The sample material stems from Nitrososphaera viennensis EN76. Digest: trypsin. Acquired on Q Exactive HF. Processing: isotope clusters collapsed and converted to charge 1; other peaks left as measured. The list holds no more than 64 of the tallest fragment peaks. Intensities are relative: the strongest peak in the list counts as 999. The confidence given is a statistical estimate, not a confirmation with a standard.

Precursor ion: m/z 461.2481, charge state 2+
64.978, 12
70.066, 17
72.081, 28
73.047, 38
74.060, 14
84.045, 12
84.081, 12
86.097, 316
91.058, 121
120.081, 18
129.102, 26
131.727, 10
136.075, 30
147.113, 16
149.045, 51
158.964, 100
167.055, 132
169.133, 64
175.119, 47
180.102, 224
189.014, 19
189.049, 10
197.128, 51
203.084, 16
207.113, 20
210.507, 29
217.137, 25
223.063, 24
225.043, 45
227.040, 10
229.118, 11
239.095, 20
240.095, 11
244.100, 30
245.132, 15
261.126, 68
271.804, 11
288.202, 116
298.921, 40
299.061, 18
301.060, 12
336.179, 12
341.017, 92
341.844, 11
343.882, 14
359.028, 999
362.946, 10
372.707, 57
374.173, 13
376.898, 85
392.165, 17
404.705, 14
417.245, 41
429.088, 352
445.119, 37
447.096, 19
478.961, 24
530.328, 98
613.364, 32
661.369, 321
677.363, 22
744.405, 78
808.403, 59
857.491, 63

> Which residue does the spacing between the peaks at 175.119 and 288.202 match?
The residue matching the gap of 113.083 is leucine or isoleucine (L/I), residue mass 113.084.

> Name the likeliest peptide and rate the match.
LM[+15.9949]MLEIR (confidence 0.98)

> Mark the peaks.
84.05 (immonium E-H2O); 86.10 (immonium L/I); 175.12 (y1); 197.13 (b2-CH4SO); 261.13 (b2); 288.20 (y2); 372.71 (y6-CH4SO²⁺); 374.17 (MLE internal); 392.17 (b3); 404.71 (y6²⁺); 417.25 (y3); 530.33 (y4); 661.37 (y5); 744.41 (y6-CH4SO); 808.40 (y6)

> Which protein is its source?
Archaeal A1A0-type ATP synthase, subunit C (atpC, A0A060HTY0), residues 319 to 325.

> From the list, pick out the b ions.
b2 and b3.

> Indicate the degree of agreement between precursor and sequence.
-0.8 ppm, based on a calculated m/z of 461.2484.

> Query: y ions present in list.
y1, y2, y3, y4, y5 and y6.